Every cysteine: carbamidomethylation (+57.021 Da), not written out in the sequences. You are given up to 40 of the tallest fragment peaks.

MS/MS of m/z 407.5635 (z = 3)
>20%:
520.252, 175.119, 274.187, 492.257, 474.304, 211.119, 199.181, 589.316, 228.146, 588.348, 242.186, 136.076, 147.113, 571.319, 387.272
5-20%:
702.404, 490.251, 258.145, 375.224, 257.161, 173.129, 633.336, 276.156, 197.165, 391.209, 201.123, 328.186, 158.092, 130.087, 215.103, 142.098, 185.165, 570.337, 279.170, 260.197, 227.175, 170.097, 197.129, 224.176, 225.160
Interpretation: ARYEINSLVR
Confidence: 0.99
Modified residues: none | Chemical formula: C53H89N17O16 | Calculated mass: 1219.6673 Da | Intensity explained: 62% | Cleavages seen: 8 of 9 | Protein: Aggrecan core protein (ACAN, F7C3C6) | Protein's organism: Equus caballus | Order not fixed by the main ion series: A1-R2
Marked peaks:
- 520.252: b4
- 175.119: y1
- 274.187: y2
- 492.257: a4
- 474.304: y4
- 211.119: b2-NH3
- 228.146: b2
- 588.348: y5
- 136.076: Y immonium
- 571.319: y5-NH3
- 387.272: y3
- 257.161: y2-NH3
- 173.129: int SL-CO
- 633.336: b5
- 391.209: b3
- 201.123: int SL
- 158.092: y1-NH3
- 570.337: y5-H2O

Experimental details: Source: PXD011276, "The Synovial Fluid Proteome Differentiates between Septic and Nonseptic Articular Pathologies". This sample is of Equus caballus origin. The sample: material: synovial fluid; health: healthy; collection: post mortem, abattoir; extract: ProteoMiner low-abundance protein enrichment, on-bead tryptic digest. The protease used was trypsin. Acquired on Q Exactive.